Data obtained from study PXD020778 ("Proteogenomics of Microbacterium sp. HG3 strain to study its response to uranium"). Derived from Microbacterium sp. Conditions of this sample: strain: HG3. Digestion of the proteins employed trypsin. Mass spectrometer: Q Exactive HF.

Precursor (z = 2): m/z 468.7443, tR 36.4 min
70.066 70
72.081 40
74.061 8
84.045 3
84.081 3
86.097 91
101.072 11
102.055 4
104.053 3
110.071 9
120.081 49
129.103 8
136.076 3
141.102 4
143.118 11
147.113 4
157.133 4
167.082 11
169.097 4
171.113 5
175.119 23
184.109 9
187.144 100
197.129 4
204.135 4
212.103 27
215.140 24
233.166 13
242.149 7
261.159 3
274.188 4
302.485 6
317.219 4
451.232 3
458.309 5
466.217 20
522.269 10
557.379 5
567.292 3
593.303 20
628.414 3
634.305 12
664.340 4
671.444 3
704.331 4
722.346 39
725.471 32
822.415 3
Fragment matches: 175.119: y1 | 451.232: y3 | 522.269: y4 | 593.303: y5 | 722.346: y6 | 215.140: b2 | 704.331: y6-18 | 197.129: b2-18 | 74.061: a1 | 187.144: a2 | 84.045: Imm-E-18 | 86.097: Imm-L/I | 102.055: Imm-E | 120.081: Imm-F
Sequence: TLEAAFER - firm, 99%
Modified residues: none
Calculated mass: 935.4712 Da
Mass error: +3.0 ppm
Explained intensity: 52%
Measured neutral mass: 935.474 Da